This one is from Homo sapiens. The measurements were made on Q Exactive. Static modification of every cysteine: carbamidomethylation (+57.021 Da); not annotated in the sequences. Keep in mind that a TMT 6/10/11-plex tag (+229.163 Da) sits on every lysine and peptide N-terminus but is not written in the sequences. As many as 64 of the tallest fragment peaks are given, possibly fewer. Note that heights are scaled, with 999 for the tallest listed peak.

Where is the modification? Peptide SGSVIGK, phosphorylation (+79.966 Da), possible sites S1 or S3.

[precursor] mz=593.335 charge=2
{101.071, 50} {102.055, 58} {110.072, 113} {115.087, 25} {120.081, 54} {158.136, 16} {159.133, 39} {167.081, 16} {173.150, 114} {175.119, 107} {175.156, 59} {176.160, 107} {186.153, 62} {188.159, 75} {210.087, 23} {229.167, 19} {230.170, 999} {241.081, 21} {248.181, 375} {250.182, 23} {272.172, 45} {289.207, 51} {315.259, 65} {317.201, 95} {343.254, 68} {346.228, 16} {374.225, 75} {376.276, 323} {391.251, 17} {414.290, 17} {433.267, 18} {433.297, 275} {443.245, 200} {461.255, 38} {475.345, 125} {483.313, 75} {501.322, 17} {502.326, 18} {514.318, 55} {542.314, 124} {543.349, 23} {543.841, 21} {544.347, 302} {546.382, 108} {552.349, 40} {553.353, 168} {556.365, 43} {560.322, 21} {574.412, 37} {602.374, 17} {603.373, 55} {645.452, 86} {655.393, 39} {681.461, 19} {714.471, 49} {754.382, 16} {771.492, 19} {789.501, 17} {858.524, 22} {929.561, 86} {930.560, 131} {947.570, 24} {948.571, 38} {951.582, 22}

The peptide is SGS(ph)VIGK; the site is S3. b1 at 317.201 and b2 at 374.225: consistent with S3, not with S1.

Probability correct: 0.99
Fragment assignments:
230.170,cleaved tag
289.207,a1
317.201,b1
346.228,a2
374.225,b2
376.276,y1
433.297,y2
443.245,b3-H3PO4
542.314,b4-H3PO4
544.347,p-H3PO4^2
546.382,y3
645.452,y4
655.393,b5-H3PO4
714.471,y5-H3PO4
771.492,y6-H3PO4